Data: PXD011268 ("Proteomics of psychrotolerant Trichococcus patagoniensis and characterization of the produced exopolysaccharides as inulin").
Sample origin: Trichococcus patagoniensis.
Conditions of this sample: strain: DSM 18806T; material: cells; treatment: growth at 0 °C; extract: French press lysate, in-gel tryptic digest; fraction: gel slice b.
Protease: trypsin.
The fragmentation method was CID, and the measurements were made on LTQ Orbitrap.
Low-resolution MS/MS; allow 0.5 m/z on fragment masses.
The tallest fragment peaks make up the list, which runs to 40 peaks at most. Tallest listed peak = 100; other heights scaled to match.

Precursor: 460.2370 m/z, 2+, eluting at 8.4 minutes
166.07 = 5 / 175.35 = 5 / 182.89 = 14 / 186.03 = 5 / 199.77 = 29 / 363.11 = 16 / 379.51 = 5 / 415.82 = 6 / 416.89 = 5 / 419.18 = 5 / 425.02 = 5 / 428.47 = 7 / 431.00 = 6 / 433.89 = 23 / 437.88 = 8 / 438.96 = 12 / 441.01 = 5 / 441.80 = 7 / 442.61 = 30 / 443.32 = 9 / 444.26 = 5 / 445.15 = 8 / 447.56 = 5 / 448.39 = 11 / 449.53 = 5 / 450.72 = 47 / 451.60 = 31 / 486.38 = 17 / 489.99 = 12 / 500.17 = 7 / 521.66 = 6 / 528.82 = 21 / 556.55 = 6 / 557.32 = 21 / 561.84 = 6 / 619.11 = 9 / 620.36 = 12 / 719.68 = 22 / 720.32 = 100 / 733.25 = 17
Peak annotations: 486.38 = y5 | 557.32 = y6 +A | 720.32 = y7 +Y | 363.11 = b3 +AQY | 182.89 = b2-NH3
Best hit: AQYAGNPAK
Conf.: very strong
Runners-up: none
Elemental formula: C40H62N12O13; Calculated mass: 918.4559 Da; Explained intensity: 29%; Bonds covered: 3 of 8; Precursor neutral mass: 918.459 Da; Order not shown by the fragments: A1-Q2, G5-K9